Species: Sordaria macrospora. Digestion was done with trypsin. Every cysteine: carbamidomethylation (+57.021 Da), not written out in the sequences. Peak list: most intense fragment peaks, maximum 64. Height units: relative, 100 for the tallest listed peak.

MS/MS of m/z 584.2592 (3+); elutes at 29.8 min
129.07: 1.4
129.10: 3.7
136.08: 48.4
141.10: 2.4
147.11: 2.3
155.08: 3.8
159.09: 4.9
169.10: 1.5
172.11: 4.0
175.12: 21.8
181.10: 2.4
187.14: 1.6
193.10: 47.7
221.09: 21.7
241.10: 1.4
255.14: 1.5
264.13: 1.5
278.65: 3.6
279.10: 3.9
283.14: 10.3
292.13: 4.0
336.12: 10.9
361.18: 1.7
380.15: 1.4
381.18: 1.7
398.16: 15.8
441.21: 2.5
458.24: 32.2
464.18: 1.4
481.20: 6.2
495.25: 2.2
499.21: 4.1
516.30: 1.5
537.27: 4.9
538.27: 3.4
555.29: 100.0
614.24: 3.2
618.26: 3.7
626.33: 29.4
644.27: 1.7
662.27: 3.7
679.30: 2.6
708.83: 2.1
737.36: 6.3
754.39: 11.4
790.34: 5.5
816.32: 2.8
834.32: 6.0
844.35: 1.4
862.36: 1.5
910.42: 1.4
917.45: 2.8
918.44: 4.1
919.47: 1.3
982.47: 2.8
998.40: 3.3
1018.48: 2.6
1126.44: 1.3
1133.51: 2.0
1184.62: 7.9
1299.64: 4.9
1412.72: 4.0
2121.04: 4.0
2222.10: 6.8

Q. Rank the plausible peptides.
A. GYDPGQN[Deamidated]TYQAPPADR
How sure: 0.95
Other possibilities: none

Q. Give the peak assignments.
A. immonium Y (136.08), int(AP-CO) (141.10), int(PG) (155.08), int(AP) (169.10), y1 (175.12), y3 2+ (181.10), a2 (193.10), b2 (221.09), int(YQ-CO) (264.13), int(YD) (279.10), int(PGQ) (283.14), int(YQ) (292.13), b3 (336.12), y3 (361.18), int(DPGQ) (398.16), y4-NH3 (441.21), y4 (458.24), int(PGQN[Deamidated]T) (499.21), y5-H2O (537.27), y5 (555.29), b6 (618.26), y6 (626.33), int(PGQN[Deamidated]TY) (662.27), y7-NH3 (737.36), y7 (754.39), b8-H2O (816.32), b8 (834.32), y8 (917.45), y10 (1133.51)

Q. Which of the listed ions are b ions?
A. b2, b3, b6 and b8.

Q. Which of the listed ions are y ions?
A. y1, y3, y4, y5, y6, y7, y8 and y10.

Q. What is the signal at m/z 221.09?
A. Assignment for m/z 221.09: b2, i.e. the first 2 residues (GY), charge 1+.

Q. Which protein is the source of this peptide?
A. Aconitate hydratase, mitochondrial (SMACR_03518, A0A8S9A201), residues 523 to 538.